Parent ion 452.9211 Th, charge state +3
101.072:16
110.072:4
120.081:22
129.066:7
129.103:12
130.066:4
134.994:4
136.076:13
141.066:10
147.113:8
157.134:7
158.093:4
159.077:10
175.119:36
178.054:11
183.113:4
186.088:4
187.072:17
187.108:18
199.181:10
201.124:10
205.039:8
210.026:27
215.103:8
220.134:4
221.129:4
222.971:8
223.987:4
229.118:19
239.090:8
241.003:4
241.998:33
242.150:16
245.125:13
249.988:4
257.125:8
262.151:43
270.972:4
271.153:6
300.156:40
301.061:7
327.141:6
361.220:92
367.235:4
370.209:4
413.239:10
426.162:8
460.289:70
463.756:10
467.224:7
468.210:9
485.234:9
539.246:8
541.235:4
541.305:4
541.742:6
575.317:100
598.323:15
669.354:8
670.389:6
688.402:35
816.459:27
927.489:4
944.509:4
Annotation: {"y5": 575.32, "y3": 361.22, "y4": 460.29, "y2": 262.15, "b3": 300.16, "y1": 175.12, "y6": 688.40, "y8": 816.46, "internal-DL": 229.12, "internal-VS": 187.11, "b2": 187.07, "internal-LQ": 242.15, "imm Q": 101.07, "b6": 598.32, "y2-NH3": 245.13, "y9-H2O²⁺": 463.76, "b4": 413.24, "a2": 159.08, "internal-DL-CO": 201.12, "b7": 669.35, "internal-QGA": 257.13, "internal-DV": 215.10, "internal-GA": 129.07, "y6-H2O": 670.39, "y1-NH3": 158.09, "y9": 944.51, "internal-QG": 186.09, "y9-NH3": 927.49, "internal-LQGA": 370.21, "b5": 541.31}
Best hit: ADLLQGALDVVSR
Assignment confidence: 0.99
Modified residues: none | Precursor mass error: +0.4 ppm | Matched intensity: 70% | Bond coverage: 11 of 12 | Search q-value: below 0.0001

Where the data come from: Peptides were generated by digestion with trypsin. Instrument for these spectra: Q Exactive.